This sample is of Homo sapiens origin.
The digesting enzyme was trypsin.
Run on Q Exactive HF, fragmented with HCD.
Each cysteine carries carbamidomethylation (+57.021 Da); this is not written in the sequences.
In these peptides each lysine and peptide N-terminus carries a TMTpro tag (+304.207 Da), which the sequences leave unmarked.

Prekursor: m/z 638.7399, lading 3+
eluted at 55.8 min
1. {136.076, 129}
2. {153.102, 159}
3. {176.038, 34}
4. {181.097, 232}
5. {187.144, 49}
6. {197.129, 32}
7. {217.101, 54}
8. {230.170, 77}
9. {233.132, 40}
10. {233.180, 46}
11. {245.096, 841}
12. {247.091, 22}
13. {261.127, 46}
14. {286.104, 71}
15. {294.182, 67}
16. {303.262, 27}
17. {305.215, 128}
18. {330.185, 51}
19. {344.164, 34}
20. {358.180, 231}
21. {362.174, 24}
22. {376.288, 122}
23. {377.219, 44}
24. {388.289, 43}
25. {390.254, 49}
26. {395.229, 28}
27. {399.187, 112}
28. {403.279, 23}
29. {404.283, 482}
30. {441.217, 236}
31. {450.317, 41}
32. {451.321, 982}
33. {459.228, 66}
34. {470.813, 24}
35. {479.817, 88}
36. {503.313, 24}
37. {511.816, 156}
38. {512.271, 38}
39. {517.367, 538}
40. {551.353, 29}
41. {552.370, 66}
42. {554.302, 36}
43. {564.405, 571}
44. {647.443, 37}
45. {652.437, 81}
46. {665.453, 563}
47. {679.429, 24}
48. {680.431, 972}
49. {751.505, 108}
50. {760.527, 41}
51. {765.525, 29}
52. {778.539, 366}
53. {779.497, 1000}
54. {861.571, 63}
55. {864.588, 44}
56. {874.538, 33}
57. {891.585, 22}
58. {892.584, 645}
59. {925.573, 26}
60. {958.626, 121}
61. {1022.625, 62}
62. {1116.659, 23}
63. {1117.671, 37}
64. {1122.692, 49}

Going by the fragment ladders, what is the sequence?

Precursor m/z = 638.7399, charge = 3+, neutral mass = 1913.198 Da.

The y-ion series, read from the C-terminus, with a start of 19.018 (water plus a proton):
y1 451.321: +432.303 = K(+304.21)
y2 564.405: +113.084 = L/I
y3 665.453: +101.048 = T
y4 778.539: +113.086 = L/I
y5 925.573: +147.034 = M(+15.99)
y6 1022.625: +97.052 = P
Interval from the last y ion to the full peptide (MH+): 891.58 = a gap (residues unknown)

The b-ion series, read from the N-terminus, with a start of 1.007 (one proton):
b1 404.283: +403.276 = V with the terminal +304.21
b2 517.367: +113.084 = L/I
b3 680.431: +163.064 = Y
b4 779.497: +99.066 = V
b5 892.584: +113.087 = L/I

The matched sequence, VIYVLPM(+15.99)LTIK, has a theoretical mass of 1913.192 Da. These steps cannot tell L from I.

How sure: 0.99
Explained peaks:
136.076 → Imm-Y
217.101 → int PM(+15.99)-CO
233.132 → int M(+15.99)L-CO
245.096 → int PM(+15.99)
261.127 → int M(+15.99)L
305.215 → intact tag
344.164 → int M(+15.99)LT-H2O
358.180 → int LPM(+15.99)
362.174 → int M(+15.99)LT
376.288 → a1
404.283 → b1
451.321 → y1
459.228 → int PM(+15.99)LT
479.817 → y6-CH4SO++
511.816 → y6++
517.367 → b2
564.405 → y2
647.443 → y3-H2O
652.437 → a3
665.453 → y3
680.431 → b3
751.505 → a4
760.527 → y4-H2O
778.539 → y4
779.497 → b4
861.571 → y5-CH4SO
864.588 → a5
892.584 → b5
925.573 → y5
958.626 → y6-CH4SO
1022.625 → y6